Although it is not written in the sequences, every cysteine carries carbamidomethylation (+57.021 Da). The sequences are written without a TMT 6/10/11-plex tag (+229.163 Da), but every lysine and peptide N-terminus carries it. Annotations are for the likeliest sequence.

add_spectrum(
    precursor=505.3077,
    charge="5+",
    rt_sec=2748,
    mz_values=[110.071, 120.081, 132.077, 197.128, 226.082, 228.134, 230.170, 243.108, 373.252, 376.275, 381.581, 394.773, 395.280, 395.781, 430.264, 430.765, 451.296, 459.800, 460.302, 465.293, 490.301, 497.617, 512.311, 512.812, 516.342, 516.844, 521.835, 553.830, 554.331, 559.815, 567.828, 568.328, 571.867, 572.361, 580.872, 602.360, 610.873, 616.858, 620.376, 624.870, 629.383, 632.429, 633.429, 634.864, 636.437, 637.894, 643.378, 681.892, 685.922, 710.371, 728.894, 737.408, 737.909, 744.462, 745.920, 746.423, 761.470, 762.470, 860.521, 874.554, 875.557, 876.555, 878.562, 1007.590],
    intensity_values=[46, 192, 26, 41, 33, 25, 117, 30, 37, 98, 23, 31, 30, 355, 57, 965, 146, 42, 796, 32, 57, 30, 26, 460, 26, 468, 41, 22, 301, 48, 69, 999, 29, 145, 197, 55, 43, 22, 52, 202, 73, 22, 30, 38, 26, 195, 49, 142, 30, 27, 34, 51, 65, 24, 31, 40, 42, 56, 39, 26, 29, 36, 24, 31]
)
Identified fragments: 376.28 is y1, 395.78 is y3^2+, 460.30 is y4^2+, 516.84 is y5^2+, 580.87 is y6^2+, 637.89 is y7^2+, 373.25 is b3^2+, 860.52 is b4, 430.77 is b4^2+, 1007.59 is b5, 568.33 is b6^2+, 624.87 is b7^2+, 681.89 is b8^2+, 745.92 is b9^2+, 451.30 is y4-18^2+, 571.87 is y6-18^2+, 572.36 is y6-17^2+, 629.38 is y7-17^2+, 685.92 is y8-17^2+, 559.82 is b6-17^2+, 737.41 is b9-17^2+, 228.13 is int. LN, 243.11 is int. NQ, 120.08 is immonium F, 230.17 is whole tag, 737.91 is b9-17^2+ iso1, 746.42 is b9^2+ iso1
Call: KGTDFQLNQLEGKK
Est. probability: 0.99
Modified residues: only the fixed ones; Chemical formula: C102[13C]16H196N24[15N]4O31; Explained intensity: 73%; Bonds covered: 10 of 13; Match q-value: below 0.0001; Precursor neutral mass: 2521.502 Da

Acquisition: Sampled organism(s): Mus musculus. Conditions of this sample: strain: C57BL/6N; sex: male and female mixed in TMT set. The digesting enzyme was trypsin. Acquired on Orbitrap Exploris 240 with HCD.